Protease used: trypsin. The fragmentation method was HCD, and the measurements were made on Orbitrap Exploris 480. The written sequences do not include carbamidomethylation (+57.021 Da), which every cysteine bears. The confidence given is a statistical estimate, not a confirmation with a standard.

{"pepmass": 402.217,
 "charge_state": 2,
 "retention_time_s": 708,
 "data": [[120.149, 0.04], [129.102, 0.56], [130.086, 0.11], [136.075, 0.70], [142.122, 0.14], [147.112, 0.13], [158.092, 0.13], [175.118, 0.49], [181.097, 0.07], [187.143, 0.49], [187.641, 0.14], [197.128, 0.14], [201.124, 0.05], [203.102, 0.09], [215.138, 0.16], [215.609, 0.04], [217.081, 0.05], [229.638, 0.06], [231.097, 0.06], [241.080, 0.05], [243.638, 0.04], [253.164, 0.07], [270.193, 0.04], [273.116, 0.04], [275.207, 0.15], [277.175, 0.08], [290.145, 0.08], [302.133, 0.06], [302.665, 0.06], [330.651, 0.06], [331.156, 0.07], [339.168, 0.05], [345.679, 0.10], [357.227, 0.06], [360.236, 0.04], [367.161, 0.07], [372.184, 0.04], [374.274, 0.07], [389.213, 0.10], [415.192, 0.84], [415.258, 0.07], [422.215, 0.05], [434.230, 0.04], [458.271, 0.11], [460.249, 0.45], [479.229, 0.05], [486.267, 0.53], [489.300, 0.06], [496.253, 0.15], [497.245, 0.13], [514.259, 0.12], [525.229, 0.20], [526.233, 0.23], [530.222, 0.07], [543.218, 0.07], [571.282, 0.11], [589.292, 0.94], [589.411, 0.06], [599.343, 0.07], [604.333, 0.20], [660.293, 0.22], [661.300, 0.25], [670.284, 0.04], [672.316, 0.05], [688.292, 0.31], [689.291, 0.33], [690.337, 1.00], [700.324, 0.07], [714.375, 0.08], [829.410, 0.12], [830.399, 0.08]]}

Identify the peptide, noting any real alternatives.
- ITEAVDR - 99%

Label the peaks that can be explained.
158.092: y1-NH3
175.118: y1
187.143: a2
197.128: b2-H2O
215.138: b2
273.116: y2-NH3
290.145: y2
302.133: int. TEA
372.184: y3-NH3
389.213: y3
460.249: y4
571.282: y5-H2O
589.292: y5
690.337: y6

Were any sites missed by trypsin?
No.

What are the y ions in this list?
y1, y2, y3, y4, y5 and y6.

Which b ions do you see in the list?
b2.

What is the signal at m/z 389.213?
The ion at m/z 389.213 is y3, corresponding to the last 3 residues (VDR), charge 1+.